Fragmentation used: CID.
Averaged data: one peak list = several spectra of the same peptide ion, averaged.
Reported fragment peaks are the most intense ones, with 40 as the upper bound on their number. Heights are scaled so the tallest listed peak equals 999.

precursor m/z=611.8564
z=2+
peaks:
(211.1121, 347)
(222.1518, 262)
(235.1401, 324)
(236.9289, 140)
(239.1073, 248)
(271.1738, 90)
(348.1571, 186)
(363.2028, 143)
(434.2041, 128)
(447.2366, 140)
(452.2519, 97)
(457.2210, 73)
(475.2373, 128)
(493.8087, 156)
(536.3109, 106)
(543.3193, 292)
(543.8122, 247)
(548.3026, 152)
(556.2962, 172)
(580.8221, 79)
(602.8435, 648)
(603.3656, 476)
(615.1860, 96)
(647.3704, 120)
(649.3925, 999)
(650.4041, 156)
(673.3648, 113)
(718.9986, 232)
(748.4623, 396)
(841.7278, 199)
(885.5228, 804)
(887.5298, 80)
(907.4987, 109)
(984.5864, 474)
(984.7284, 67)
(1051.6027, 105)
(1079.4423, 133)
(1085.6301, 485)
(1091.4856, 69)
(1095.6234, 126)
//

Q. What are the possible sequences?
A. HTVHVVVYLR, 0.99

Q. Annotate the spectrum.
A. 649.3925 [y5], 748.4623 [y6], 885.5228 [y7], 984.5864 [y8], 1085.6301 [y9], 543.3193 [y9^2], 239.1073 [b2], 475.2373 [b4], 673.3648 [b6], 271.1738 [y2-17], 457.2210 [b4-18], 556.2962 [b5-18], 211.1121 [a2], 447.2366 [a4], 602.8435 [prec-18^2], 543.8122 [y9^2 iso1], 650.4041 [y5 iso1]

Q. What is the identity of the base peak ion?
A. m/z 649.3925 is assigned as y5, that is, the last 5 residues (VVYLR), charge 1+.

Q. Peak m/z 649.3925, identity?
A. The peak at m/z 649.3925 is y5: the last 5 residues (VVYLR), charge 1+.

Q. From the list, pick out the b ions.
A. b2, b4 and b6.

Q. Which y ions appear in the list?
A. y5, y6, y7, y8 and y9.